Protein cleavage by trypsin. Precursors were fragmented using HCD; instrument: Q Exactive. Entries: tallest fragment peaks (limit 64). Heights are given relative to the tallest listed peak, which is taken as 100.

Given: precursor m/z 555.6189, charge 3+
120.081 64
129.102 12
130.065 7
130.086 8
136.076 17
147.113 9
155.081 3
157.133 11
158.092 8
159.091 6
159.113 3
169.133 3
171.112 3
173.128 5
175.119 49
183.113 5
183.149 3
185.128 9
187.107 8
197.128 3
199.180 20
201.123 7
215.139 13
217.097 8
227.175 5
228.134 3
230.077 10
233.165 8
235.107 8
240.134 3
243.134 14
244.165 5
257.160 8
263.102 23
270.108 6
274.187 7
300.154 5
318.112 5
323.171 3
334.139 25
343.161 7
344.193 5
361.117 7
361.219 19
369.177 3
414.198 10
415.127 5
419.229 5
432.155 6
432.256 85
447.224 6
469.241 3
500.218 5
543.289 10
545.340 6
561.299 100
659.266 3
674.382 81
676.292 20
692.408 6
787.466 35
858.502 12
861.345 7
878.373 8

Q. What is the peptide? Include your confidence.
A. FDALNDMALLEASVR
Match confidence: almost certain

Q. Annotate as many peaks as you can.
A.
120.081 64 F immonium
129.102 12 none
130.065 7 none
130.086 8 none
136.076 17 none
147.113 9 none
155.081 3 none
157.133 11 int(AL-CO)
158.092 8 y1-NH3
159.091 6 none
159.113 3 int(SV-CO)
169.133 3 none
171.112 3 none
173.128 5 none
175.119 49 y1
183.113 5 none
183.149 3 none
185.128 9 int(AL)
187.107 8 int(SV)
197.128 3 none
199.180 20 int(LL-CO)
201.123 7 none
215.139 13 int(LE-CO)
217.097 8 none
227.175 5 int(LL)
228.134 3 int(LN)
230.077 10 int(ND)
233.165 8 none
235.107 8 a2
240.134 3 none
243.134 14 int(LE)
244.165 5 none
257.160 8 y2-NH3
263.102 23 b2
270.108 6 none
274.187 7 y2
300.154 5 int(DAL)
318.112 5 int(DMA)
323.171 3 none
334.139 25 b3
343.161 7 int(LND)
344.193 5 y3-NH3
361.117 7 int(NDM)
361.219 19 y3
369.177 3 none
414.198 10 int(DALN)
415.127 5 none
419.229 5 a4
432.155 6 int(NDMA)
432.256 85 y4
447.224 6 b4
469.241 3 none
500.218 5 none
543.289 10 y5-H2O
545.340 6 none
561.299 100 y5
659.266 3 b6-NH3
674.382 81 y6
676.292 20 b6
692.408 6 none
787.466 35 y7
858.502 12 y8
861.345 7 b8-NH3
878.373 8 b8

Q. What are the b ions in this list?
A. b2, b3, b4, b6 and b8.

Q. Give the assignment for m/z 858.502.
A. That peak, m/z 858.502, is y8: the last 8 residues (ALLEASVR), charge 1+.